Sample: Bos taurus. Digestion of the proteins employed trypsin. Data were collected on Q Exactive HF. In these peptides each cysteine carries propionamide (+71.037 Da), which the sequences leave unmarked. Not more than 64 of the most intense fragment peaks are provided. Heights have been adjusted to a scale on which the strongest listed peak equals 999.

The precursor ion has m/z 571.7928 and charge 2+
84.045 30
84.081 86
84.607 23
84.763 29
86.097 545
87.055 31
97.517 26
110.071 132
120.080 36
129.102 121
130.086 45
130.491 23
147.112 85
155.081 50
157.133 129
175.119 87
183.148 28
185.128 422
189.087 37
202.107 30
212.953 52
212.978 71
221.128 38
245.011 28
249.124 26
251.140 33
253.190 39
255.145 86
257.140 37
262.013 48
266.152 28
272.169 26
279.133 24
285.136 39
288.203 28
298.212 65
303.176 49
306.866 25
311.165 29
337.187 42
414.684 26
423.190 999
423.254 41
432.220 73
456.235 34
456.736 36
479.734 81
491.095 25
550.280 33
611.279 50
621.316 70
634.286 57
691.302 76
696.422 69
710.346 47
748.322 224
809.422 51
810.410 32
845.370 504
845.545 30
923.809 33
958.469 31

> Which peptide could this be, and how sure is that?
1. ALLPGGSDEAGR | 0.99

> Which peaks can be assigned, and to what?
175.119 is y(1) +R, 303.176 is y(3) +AG, 432.220 is y(4) +E, 634.286 is y(6) +SD, 691.302 is y(7) +G, 748.322 is y(8) +G, 845.370 is y(9) +P, 423.190 is y(9)^2, 958.469 is y(10) +L, 479.734 is y(10)^2, 185.128 is b(2) +AL, 298.212 is b(3) +L, 414.684 is y(9)-17^2, 157.133 is a(2), 155.081 is int(PG), 84.045 is immonium E-18, 86.097 is immonium L/I

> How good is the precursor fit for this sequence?
From the calculated m/z, 571.7937, an error of -1.5 ppm follows.

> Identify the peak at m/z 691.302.
The peak at m/z 691.302 is the ion y(7), which here means the last 7 residues (GSDEAGR), charge 1+.

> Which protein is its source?
Lysosomal dipeptide transporter MFSD1 (MFSD1, Q1JQC1), residues 10 to 21.

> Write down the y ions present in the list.
y1, y3, y4, y6, y7, y8, y9 and y10.